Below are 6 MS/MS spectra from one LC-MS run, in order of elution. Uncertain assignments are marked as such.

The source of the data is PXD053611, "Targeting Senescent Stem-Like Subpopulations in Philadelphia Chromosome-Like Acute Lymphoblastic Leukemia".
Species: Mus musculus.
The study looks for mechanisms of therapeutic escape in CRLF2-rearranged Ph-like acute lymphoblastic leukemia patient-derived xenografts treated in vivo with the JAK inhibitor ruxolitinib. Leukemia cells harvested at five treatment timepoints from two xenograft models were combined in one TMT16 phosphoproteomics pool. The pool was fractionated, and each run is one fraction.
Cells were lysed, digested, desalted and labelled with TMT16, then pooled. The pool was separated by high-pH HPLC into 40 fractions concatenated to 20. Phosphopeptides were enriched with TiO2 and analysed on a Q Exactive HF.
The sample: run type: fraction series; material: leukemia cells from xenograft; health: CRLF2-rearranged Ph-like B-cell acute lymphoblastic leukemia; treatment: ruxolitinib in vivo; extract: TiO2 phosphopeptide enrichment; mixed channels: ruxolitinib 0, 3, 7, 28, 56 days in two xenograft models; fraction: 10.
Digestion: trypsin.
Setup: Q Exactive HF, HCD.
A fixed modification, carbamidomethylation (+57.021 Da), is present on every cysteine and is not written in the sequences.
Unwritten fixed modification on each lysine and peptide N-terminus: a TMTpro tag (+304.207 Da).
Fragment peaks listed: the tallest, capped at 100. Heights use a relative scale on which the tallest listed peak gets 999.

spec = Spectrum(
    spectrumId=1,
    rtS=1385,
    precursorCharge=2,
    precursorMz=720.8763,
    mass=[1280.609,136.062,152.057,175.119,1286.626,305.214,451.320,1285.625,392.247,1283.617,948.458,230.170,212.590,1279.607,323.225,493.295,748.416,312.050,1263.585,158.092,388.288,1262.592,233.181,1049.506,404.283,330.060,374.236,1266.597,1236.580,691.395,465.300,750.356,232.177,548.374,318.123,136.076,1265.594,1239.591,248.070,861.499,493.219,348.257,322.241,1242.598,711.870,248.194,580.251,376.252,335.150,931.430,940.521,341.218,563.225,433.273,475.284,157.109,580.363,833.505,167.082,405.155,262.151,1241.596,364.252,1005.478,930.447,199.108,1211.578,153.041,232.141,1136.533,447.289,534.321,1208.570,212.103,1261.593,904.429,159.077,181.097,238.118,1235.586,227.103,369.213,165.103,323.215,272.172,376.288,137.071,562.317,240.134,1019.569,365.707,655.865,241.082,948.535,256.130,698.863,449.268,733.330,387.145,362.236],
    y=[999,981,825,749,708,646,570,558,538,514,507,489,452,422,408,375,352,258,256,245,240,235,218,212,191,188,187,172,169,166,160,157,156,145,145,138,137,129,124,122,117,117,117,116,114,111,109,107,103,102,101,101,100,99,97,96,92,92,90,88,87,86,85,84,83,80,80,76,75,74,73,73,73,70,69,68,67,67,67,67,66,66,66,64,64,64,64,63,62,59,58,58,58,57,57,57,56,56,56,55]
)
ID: STPTGISASCR
P(correct): 0.99
Other contenders: none
Error: +1.2 ppm; Organism: Mus musculus; Order not fixed by the main ion series: P3-T4
Ion assignments: 175.119 is y1; 305.214 is cleaved tag; 392.247 is b1; 948.458 is y9; 493.295 is b2; 748.416 is b5; 158.092 is y1-NH3; 1049.506 is y10; 691.395 is b4; 465.300 is a2; 750.356 is y7; 318.123 is y2-NH3; 861.499 is b6; 493.219 is y4; 711.870 is prec-H2O^2; 580.251 is y5; 335.150 is y2; 931.430 is y9-NH3; 563.225 is y5-NH3; 475.284 is b2-H2O; 157.109 is y1-H2O; 833.505 is a6; 405.155 is y3-NH3; 364.252 is a1; 930.447 is y9-H2O; 238.118 is PTG-H2O internal; 369.213 is PTGI internal; 1019.569 is b8; 948.535 is b7; 256.130 is PTG internal; 733.330 is y7-NH3

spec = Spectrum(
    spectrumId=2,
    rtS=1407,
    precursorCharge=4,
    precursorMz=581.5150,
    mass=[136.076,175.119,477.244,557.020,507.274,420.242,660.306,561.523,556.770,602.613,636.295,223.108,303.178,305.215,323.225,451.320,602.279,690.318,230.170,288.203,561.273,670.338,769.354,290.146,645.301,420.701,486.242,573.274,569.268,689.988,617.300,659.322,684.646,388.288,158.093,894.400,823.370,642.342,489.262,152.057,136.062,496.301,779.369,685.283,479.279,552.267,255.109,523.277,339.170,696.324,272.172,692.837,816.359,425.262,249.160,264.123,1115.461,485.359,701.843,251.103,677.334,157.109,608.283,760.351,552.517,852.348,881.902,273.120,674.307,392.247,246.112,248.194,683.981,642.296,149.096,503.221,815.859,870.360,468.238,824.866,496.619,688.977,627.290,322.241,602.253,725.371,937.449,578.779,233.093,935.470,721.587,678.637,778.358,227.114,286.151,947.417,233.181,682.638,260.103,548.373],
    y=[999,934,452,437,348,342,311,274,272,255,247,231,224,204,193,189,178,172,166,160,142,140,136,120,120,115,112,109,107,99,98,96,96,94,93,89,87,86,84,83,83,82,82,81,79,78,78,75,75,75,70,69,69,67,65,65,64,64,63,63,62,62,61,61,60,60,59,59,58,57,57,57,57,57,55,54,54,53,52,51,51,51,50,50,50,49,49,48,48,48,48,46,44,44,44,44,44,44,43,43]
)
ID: DSYSSSRS[Phospho]DLYSSGRDR picked at isotope +1
P(correct): 0.60
Other contenders: DSYS[Phospho]SSRSDLYSSGRDR picked at isotope +1 (0.15); DSYSS[Phospho]SRSDLYSSGRDR picked at isotope +1 (0.15); DSYSSS[Phospho]RSDLYSSGRDR picked at isotope +1 (0.10)
Ion assignments (first sequence): 136.076 is Y immonium; 175.119 is y1; 477.244 is y8^2; 557.020 is prec-H3PO4^4 M+1; 507.274 is b2; 420.242 is b1; 660.306 is y6-NH3; 556.770 is prec-H3PO4^4; 636.295 is b9-H3PO4^2; 223.108 is SY-CO internal; 305.215 is cleaved tag; 670.338 is b3; 290.146 is y2; 420.701 is y7^2; 486.242 is y4-NH3; 573.274 is y5-NH3; 569.268 is y10-H3PO4^2; 659.322 is y6-H2O; 158.093 is y1-NH3; 642.342 is a3; 489.262 is b2-H2O; 685.283 is b9^2; 479.279 is a2; 339.170 is y6^2; 692.837 is b10-H3PO4^2; 251.103 is SY internal; 677.334 is y6; 157.109 is y1-H2O; 273.120 is y2-NH3; 392.247 is a1; 468.238 is y8-H2O^2; 578.779 is b8-H3PO4^2; 233.093 is SY-H2O internal; 935.470 is y8-H2O

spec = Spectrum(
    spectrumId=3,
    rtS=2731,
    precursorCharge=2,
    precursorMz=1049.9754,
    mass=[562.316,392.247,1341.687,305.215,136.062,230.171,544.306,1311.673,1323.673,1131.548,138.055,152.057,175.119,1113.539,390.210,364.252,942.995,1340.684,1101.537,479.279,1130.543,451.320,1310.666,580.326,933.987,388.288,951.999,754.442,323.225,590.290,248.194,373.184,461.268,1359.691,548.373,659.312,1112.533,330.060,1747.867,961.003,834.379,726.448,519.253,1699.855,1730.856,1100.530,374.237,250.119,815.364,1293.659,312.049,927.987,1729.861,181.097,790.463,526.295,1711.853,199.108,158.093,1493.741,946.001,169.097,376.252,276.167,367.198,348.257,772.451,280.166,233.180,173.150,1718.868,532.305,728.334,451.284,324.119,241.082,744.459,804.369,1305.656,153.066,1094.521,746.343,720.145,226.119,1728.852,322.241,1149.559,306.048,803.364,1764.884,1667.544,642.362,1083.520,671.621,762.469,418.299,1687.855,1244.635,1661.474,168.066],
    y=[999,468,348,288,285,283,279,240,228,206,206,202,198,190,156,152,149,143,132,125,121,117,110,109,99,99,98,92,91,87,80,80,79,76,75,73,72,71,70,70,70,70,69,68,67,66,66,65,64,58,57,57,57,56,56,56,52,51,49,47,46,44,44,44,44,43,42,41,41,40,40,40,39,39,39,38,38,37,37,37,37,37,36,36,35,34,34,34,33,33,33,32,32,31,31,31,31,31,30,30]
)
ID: SST[Phospho]PLPTVSSS[Phospho]AENTR picked at isotope +1
P(correct): 0.70
Other contenders: SSTPLPT[Phospho]VSSS[Phospho]AENTR picked at isotope +1 (0.05); SST[Phospho]PLPTVSS[Phospho]SAENTR picked at isotope +1 (0.05)
Organism: Mus musculus
Ion assignments (first sequence): 562.316 is b3-H3PO4; 392.247 is b1; 1341.687 is y13-H3PO4 M+1; 305.215 is cleaved tag; 1131.548 is y11-H3PO4 M+1; 175.119 is y1; 390.210 is y3; 364.252 is a1; 1340.684 is y13-H3PO4; 479.279 is b2; 1130.543 is y11-H3PO4; 590.290 is y5; 373.184 is y3-NH3; 461.268 is b2-H2O; 659.312 is y6-H3PO4; 519.253 is y4; 158.093 is y1-NH3; 276.167 is y2; 772.451 is b5-H3PO4; 451.284 is a2; 746.343 is y7-H3PO4

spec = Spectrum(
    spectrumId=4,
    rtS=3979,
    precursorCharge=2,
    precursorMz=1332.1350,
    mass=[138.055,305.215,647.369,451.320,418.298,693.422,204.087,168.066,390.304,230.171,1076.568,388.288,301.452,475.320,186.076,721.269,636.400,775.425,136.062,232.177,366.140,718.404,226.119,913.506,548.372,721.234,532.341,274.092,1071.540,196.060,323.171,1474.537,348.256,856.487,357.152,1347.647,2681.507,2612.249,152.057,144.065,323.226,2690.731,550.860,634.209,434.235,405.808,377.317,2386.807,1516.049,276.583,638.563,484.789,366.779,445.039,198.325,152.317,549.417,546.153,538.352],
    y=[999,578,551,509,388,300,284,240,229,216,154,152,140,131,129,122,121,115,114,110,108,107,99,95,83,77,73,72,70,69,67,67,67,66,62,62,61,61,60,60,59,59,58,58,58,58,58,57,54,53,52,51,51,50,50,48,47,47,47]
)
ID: IGGDAGT[Phospho]SLNSNDYGYGGQK picked at isotope +1
P(correct): 0.45
Other contenders: IGGDAGTS[Phospho]LNSNDYGYGGQK picked at isotope +1 (0.30); IGGDAGTSLNS[Phospho]NDYGYGGQK picked at isotope +1 (0.15); IGGDAGT[Phospho]SLNSN[Deamidated]DYGYGGQK (0.05)
Organism: Mus musculus
Ion assignments (first sequence): 305.215 is cleaved tag; 647.369 is b4; 451.320 is y1; 418.298 is b1; 693.422 is y4; 390.304 is a1; 1076.568 is y7; 475.320 is b2; 636.400 is y3; 775.425 is b6; 718.404 is b5; 913.506 is y6; 532.341 is b3; 856.487 is y5

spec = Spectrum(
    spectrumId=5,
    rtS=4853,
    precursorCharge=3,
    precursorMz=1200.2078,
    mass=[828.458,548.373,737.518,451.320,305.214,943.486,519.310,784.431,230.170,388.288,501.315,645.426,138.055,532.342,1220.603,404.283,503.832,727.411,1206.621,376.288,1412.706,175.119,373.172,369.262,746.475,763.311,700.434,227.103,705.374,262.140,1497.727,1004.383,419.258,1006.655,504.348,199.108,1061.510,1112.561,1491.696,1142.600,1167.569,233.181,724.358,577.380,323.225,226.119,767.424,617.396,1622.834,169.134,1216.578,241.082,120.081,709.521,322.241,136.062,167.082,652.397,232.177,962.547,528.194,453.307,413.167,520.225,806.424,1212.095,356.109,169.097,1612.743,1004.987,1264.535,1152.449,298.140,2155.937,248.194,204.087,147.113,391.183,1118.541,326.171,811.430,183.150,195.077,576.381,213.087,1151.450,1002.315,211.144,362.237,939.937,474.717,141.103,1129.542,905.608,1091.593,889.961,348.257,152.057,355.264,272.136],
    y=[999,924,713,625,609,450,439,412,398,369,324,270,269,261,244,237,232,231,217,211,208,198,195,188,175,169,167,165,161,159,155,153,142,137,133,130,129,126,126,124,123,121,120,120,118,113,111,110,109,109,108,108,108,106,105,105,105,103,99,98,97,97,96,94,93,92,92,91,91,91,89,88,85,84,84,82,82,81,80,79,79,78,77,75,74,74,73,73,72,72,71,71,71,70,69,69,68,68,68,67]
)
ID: GGLLTSEEDS[Phospho]GFS[Phospho]TS[Phospho]PKDNS[Phospho]LPK
P(correct): 0.25
Other contenders: GGLLTSEEDSGFS[Phospho]T[Phospho]S[Phospho]PKDNS[Phospho]LPK (0.25); GGLLTSEEDS[Phospho]GFST[Phospho]S[Phospho]PKDNS[Phospho]LPK (0.20); GGLLTSEEDS[Phospho]GFS[Phospho]T[Phospho]SPKDNS[Phospho]LPK (0.10)
Ion assignments (first sequence): 828.458 is y4; 548.373 is y2; 451.320 is y1; 305.214 is cleaved tag; 645.426 is b4; 532.342 is b3; 1206.621 is b9; 746.475 is b5; 419.258 is b2; 504.348 is a3; 120.081 is F immonium; 962.547 is b7; 811.430 is y4-NH3; 362.237 is b1; 1091.593 is b8

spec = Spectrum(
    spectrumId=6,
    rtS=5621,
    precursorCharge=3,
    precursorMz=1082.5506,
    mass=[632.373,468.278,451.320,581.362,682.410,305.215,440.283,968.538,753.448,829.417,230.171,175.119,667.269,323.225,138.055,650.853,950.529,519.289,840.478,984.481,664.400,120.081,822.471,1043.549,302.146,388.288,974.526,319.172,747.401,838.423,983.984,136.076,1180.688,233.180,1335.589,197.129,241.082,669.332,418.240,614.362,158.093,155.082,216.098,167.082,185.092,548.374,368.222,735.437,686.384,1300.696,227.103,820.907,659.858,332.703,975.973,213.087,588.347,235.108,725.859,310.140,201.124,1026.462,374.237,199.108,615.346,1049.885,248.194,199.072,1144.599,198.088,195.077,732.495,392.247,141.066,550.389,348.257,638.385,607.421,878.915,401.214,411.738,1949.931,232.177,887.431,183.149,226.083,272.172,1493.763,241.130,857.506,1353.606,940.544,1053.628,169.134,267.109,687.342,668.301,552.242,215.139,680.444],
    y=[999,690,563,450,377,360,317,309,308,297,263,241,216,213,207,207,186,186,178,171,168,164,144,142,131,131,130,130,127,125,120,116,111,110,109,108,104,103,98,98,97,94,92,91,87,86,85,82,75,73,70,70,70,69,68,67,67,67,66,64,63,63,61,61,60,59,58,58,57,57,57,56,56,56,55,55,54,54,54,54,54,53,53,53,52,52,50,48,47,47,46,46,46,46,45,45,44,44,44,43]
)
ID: YLTASQLVPPDNQDTRS[Phospho]NLDITVGSR picked at isotope +1
P(correct): 0.95
Other contenders: none
Organism: Mus musculus; Order not fixed by the main ion series: L7-V8, P9-S17, N18-L19, G24-S25
Ion assignments: 632.373 is y6; 468.278 is b1; 581.362 is b2; 682.410 is b3; 305.215 is cleaved tag; 440.283 is a1; 968.538 is b6; 753.448 is b4; 829.417 is y15-H3PO4^2; 175.119 is y1; 667.269 is PPDNQD internal; 650.853 is y12-H3PO4^2; 950.529 is b6-H2O; 519.289 is y5; 840.478 is b5; 984.481 is y18-H3PO4^2 M+1; 664.400 is b3-H2O; 822.471 is b5-H2O; 1043.549 is y10-H3PO4; 302.146 is y3-NH3; 974.526 is y9; 319.172 is y3; 747.401 is y7; 983.984 is y18-H3PO4^2; 136.076 is Y immonium; 1180.688 is b8; 197.129 is VP internal; 418.240 is y4; 614.362 is y6-H2O; 158.093 is y1-NH3; 216.098 is SQ internal; 185.092 is PD-CO internal; 735.437 is b4-H2O; 1300.696 is y12-H3PO4; 213.087 is PD internal; 310.140 is PPD internal; 201.124 is TV internal; 615.346 is y6-NH3; 198.088 is SQ-H2O internal; 401.214 is y4-NH3; 940.544 is a6; 169.134 is VP-CO internal; 552.242 is PPDNQ internal; 215.139 is LT internal